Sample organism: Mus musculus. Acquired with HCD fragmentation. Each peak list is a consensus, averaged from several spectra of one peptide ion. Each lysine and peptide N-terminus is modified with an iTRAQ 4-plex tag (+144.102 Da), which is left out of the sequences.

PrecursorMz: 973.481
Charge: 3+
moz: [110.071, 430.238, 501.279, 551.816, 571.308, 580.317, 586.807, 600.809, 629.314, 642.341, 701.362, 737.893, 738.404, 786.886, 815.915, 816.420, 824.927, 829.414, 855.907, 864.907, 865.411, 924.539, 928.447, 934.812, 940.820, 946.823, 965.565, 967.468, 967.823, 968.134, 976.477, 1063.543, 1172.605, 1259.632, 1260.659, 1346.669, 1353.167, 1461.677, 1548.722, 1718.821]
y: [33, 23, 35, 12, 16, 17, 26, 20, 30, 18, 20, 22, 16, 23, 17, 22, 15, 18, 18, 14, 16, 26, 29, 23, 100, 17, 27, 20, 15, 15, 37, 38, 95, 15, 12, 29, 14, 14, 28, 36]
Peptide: RSNS(+79.97)APLIHGLSDSSPVFQAEAPSAR (0.60) / RS(+79.97)NSAPLIHGLSDSSPVFQAEAPSAR (0.40)
Positional isomers that this scan does not fully resolve.
Source protein: P2R1A-PPP2R2A-interacting phosphatase regulator 1 (Pabir1, Q9DB52); Position in protein: 31-56; Species: Mus musculus
Matched peaks (first sequence): 110.071 = immonium H, 430.238 = y4, 501.279 = y5, 551.816 = b9-98(2+), 571.308 = b4-98, 580.317 = b10-98(2+), 586.807 = y11(2+), 600.809 = b9(2+), 629.314 = b10(2+), 642.341 = b5-98, 701.362 = y7, 737.893 = b13-98(2+), 738.404 = b13-98(2+)+i, 786.886 = b13(2+), 824.927 = b15-98(2+), 829.414 = y8, 864.907 = b15-18(2+), 865.411 = b15-17(2+), 928.447 = y18(2+), 940.820 = parent-98(3+), 965.565 = b8-98, 967.468 = parent-18(3+), 976.477 = y9, 1063.543 = b8, 1172.605 = y11, 1259.632 = y12, 1346.669 = y13, 1461.677 = y14, 1548.722 = y15, 1718.821 = y17